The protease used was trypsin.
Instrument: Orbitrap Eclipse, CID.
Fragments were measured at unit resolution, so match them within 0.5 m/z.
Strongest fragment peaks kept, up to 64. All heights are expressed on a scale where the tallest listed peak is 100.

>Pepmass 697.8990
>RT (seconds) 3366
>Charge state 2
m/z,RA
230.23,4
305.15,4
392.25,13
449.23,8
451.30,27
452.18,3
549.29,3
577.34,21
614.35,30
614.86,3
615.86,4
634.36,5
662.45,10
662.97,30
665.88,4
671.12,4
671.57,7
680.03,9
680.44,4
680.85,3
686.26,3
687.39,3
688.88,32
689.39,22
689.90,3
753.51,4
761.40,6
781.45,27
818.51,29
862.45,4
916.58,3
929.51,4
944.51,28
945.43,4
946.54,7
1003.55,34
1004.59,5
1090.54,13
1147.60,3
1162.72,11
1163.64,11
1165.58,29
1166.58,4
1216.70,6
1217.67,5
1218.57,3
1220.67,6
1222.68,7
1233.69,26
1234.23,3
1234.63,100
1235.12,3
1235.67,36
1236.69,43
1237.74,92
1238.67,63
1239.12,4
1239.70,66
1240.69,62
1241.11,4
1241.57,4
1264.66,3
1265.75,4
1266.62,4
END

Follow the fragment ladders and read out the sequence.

Precursor m/z 697.8990, charge 2+, neutral mass 1393.783 Da.

y ions: C-terminus first, starting mass water plus a proton (19.018):
y1 451.30: +432.28 = K(+304.21)
y2 614.35: +163.05 = Y
y3 761.40: +147.05 = F
y4 818.51: +57.11 = G
y5 946.54: +128.03 = Q
y6 1003.55: +57.01 = G
From the last y ion to the intact peptide (MH+): 391.24 = S with the terminal +304.21

The b-ion series, read from the N-terminus, with a start of 1.007 (one proton):
b1 392.25: +391.24 = S with the terminal +304.21
b2 449.23: +56.98 = G
b3 577.34: +128.11 = Q
b4 634.36: +57.02 = G
b5 781.45: +147.09 = F
b6 944.51: +163.06 = Y
MH+ - H2O - last b ion: 432.27 = K(+304.21)

We match the spectrum to (+304.21)-SGQGFYK(+304.21), calculated mass 1393.785 Da.

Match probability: 99%
Fragment annotation: 392.25 [b1] | 449.23 [b2] | 451.30 [y1] | 452.18 [y1 isotope] | 549.29 [a3] | 577.34 [b3] | 614.35 [y2] | 634.36 [b4] | 688.88 [prec-H2O 2+] | 753.51 [a5] | 761.40 [y3] | 781.45 [b5] | 818.51 [y4] | 916.58 [a6] | 929.51 [y5-NH3] | 944.51 [b6] | 945.43 [b6 isotope] | 946.54 [y5] | 1003.55 [y6] | 1004.59 [y6 isotope]